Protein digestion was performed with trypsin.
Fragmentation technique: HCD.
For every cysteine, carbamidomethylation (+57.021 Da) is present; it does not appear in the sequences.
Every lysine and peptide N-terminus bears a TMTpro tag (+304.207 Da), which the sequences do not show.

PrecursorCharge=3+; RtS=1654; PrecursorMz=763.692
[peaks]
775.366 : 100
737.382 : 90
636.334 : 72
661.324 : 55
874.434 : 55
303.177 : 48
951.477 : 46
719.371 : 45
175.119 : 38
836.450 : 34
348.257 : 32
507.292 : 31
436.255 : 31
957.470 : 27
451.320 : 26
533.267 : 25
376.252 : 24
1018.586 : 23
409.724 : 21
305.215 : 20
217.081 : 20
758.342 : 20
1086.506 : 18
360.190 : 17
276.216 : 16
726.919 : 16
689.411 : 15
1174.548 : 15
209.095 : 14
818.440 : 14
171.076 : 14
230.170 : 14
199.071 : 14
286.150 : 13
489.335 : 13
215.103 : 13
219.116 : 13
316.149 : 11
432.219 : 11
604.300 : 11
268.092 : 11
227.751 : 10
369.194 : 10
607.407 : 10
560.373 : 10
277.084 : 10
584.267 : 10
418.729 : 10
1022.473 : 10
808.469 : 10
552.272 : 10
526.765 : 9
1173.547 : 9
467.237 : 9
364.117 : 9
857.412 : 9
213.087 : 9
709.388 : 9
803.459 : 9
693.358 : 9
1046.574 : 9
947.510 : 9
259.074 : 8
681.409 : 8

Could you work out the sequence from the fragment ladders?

With m/z 763.692 and charge 3+, the precursor has a neutral mass of 2288.054 Da.

Here is the y series, read from the C-terminus and starting from water plus a proton (19.018):
y1 175.119: +156.101 = R
y2 303.177: +128.058 = Q
y3 432.219: +129.042 = E
y4 533.267: +101.048 = T
y5 604.300: +71.033 = A
y6 661.324: +57.024 = G
y7 775.366: +114.042 = N
y8 874.434: +99.068 = V
From: last y ion; to: whole peptide (MH+); difference: 1414.63 = an open gap

Stepping through the b ions from the N-terminus, beginning from a proton (1.007):
b1 436.255: +435.248 = M with the terminal +304.21
b2 507.292: +71.037 = A
b3 636.334: +129.042 = E
b4 737.382: +101.048 = T
b5 836.450: +99.068 = V
b6 951.477: +115.027 = D

The complement of y 874.434 lies 464.16 from b 951.477: an open gap

These singly charged ions give only part of the sequence: MAETVD[gap 464.16]VNGATEQR.

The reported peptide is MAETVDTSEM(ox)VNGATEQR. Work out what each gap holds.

- TSEM(ox): calculated 464.158, observed 464.16
Its calculated mass is 2288.059 Da, and the precursor gives 2288.054.

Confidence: 0.99
Fragment matches:
  175.119 y1+
  199.071 int DT-H2O
  215.103 int VD
  217.081 int DT
  259.074 int EM(ox)-H2O
  277.084 int EM(ox)
  286.150 y2-NH3+
  303.177 y2+
  305.215 whole tag
  316.149 int TVD
  364.117 int SEM(ox)
  432.219 y3+
  436.255 b1+
  507.292 b2+
  533.267 y4+
  604.300 y5+
  636.334 b3+
  661.324 y6+
  709.388 a4+
  719.371 b4-H2O+
  737.382 b4+
  758.342 y7-NH3+
  775.366 y7+
  818.440 b5-H2O+
  836.450 b5+
  857.412 y8-NH3+
  874.434 y8+
  951.477 b6+
  957.470 y9-CH4SO+
  1173.547 y11-CH4SO+